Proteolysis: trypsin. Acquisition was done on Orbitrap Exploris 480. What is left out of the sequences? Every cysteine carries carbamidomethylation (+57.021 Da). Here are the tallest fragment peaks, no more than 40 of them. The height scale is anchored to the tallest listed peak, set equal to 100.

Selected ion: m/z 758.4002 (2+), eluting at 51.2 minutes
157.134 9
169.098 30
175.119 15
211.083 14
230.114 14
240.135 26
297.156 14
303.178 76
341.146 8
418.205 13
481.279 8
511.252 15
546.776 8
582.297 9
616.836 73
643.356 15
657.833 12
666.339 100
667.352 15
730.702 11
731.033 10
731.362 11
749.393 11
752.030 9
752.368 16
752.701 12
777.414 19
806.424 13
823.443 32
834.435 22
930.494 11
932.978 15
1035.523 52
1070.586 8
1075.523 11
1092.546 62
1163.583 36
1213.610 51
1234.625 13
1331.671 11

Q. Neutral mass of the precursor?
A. It comes to 1514.786 Da, via (m/z − 1.00728) × 2.

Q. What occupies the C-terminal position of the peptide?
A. It is asparagine (N).

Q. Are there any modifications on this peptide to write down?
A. Negative.

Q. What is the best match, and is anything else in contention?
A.
1. ALPAAGPDGVRPPSPN 0.99

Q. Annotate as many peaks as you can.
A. 230.114: y(2), 511.252: y(5), 667.352: y(6), 823.443: y(8), 1035.523: y(10), 1092.546: y(11), 546.776: y(11)++, 1163.583: y(12), 582.297: y(12)++, 1234.625: y(13), 1331.671: y(14), 666.339: y(14)++, 481.279: b(6), 806.424: y(8)-NH3, 1075.523: y(11)-NH3, 657.833: y(14)-NH3++, 157.134: a(2), 749.393: p-H2O++, 169.098: internal PA, 240.135: internal PAA, 297.156: internal PAAG, 341.146: internal AGPD